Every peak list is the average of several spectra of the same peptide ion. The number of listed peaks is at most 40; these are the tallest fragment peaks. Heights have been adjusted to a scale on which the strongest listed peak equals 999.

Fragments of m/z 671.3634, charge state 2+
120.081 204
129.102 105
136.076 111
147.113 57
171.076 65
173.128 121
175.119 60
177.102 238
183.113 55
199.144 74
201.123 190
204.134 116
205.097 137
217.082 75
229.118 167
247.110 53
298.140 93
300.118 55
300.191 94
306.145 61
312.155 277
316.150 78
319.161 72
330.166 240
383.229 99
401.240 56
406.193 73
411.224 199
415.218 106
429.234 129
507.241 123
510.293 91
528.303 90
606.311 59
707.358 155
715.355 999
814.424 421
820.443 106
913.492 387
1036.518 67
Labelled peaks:
247.110 → y2+ +PM
715.355 → y6+
814.424 → y7+ +V
913.492 → y8+ +V
229.118 → b2+ +LD
330.166 → b3+ +T
429.234 → b4+ +V
528.303 → b5+ +V
606.311 → y11-NH3++
312.155 → b3-H2O+
411.224 → b4-H2O+
510.293 → b5-H2O+
201.123 → a2+
401.240 → a4+
199.144 → internal-VV
217.082 → internal-DT
298.140 → internal-DTV-H2O
300.191 → internal-TVV
316.150 → internal-DTV
415.218 → internal-DTVV
Interpretation: LDTVVVPTNRPM
Chance of being right: 99%
Modifications: none
Intensity explained: 65%
Backbone bonds with an ion: 6 of 11
Species: Escherichia coli
Residues whose order the peaks leave open: L1-D2, P7-R10, P11-M12

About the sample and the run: Sample origin: Escherichia coli. Fragmentation type: HCD.